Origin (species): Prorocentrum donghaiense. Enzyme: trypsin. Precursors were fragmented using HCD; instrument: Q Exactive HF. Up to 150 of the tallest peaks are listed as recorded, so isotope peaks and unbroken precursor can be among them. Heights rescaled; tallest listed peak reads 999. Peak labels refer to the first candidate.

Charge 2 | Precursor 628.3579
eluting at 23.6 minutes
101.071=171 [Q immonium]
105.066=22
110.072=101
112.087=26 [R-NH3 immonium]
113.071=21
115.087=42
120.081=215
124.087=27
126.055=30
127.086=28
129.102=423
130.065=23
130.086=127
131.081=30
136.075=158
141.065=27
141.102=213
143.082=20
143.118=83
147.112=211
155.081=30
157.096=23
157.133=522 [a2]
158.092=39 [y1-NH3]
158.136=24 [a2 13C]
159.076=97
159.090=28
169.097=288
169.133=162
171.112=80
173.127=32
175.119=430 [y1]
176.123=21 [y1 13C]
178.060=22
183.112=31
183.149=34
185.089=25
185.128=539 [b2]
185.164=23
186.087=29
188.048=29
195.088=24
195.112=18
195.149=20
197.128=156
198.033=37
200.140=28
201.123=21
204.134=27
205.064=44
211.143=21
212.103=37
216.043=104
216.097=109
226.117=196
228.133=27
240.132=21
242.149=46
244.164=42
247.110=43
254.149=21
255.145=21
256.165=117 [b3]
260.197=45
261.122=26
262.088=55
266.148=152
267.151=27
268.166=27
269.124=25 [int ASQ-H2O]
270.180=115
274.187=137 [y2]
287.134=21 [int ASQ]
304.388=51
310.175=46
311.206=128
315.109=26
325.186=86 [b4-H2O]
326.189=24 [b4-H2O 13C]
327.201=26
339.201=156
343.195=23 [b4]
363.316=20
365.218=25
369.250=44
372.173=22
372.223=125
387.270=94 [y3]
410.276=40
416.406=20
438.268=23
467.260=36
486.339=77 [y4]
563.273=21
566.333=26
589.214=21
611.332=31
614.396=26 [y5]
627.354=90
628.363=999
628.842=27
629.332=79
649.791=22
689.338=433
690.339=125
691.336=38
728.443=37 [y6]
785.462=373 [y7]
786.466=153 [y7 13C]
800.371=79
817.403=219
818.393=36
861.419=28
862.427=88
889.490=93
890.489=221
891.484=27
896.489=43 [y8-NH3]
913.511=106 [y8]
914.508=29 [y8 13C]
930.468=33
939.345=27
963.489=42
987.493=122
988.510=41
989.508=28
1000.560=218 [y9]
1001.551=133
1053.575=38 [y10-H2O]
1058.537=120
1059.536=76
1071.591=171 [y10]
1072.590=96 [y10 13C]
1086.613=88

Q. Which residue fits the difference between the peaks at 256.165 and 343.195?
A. Here the gap is 87.030, a match for serine (S) with its residue mass of 87.032.

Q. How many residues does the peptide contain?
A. It contains 12 residues.

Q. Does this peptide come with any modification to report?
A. The answer is no.

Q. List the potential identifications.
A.
  ALASQGNQVLVR | 99%